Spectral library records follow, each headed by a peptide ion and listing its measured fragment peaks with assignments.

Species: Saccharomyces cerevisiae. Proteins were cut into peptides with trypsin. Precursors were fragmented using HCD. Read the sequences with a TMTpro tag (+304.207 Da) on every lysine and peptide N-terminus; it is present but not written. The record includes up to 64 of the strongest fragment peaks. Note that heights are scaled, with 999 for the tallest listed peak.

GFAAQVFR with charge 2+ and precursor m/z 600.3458
110.07=19
115.40=19
115.84=19
116.06=19
116.06=19
120.08=59 = F immonium
158.09=48 = y1-17
175.12=245 = y1
178.39=84
178.40=62
190.10=32
200.10=33
230.17=75
233.18=22
290.67=36
305.16=118 = y2-17
305.21=59 = cleaved tag
322.19=56 = y2
326.19=54
362.24=37 = b1
404.23=36 = y3-17
418.30=21
421.25=37 = y3
439.75=24
451.32=60
481.31=25 = a2
509.30=71 = b2
549.31=20 = y4
568.33=29
580.34=200 = b3
620.35=30 = y5
651.38=169 = b4
691.39=37 = y6
721.37=23
751.44=49 = a5
779.44=326 = b5
838.45=55 = y7
846.41=19
861.48=25 = b6-17
878.50=103 = b6
895.48=77
926.49=20
937.42=36
952.50=30
967.51=49
970.52=144
1020.53=20
1021.52=108
1024.53=80
1025.53=83
1026.54=83
1027.54=108
1037.55=181
1038.55=763
1039.55=823
1039.63=23
1041.56=313
1042.56=935
1044.56=999
1066.54=32
1067.54=39
1068.54=62
1070.55=90
1073.56=53
Conf.: very strong

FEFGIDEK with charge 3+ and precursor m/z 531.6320
110.07=30
120.08=345 = F immonium
143.12=113 = internal-GI-28
149.53=21
171.11=38 = internal-GI
175.09=83
178.40=88
181.06=25
194.65=16
201.12=14 = internal-ID-28
205.10=15 = internal-FG
217.08=100 = internal-DE-28
229.12=41 = internal-ID
230.17=49
233.18=29
245.08=67 = internal-DE
281.68=44 = y2-18(2+)
284.14=15
286.14=28 = internal-GID
291.17=15
300.67=30
305.21=122 = cleaved tag
309.18=18
364.70=14
388.29=48
419.26=19
424.29=67 = a1
433.21=14 = internal-FGID
449.27=22
450.32=24
451.32=581 = y1
452.28=189 = b1
521.81=28
522.31=37
547.32=81
553.33=77 = a2
561.35=14
562.35=139 = y2-18
564.40=28
578.85=20
580.33=15
580.36=274 = y2
581.33=597 = b2
614.39=26
621.43=28
627.88=23
628.38=53
677.38=68 = y3-18
694.38=13
695.39=525 = y3
700.40=83 = a3
728.39=287 = b3
741.42=23
749.39=18
750.39=19
757.42=37 = a4
767.40=55 = b4-18
784.41=20
785.41=999 = b4
808.48=14 = y4
865.49=23 = y5
870.50=49 = a5
898.50=50 = b5
1013.53=37 = b6
Conf.: very strong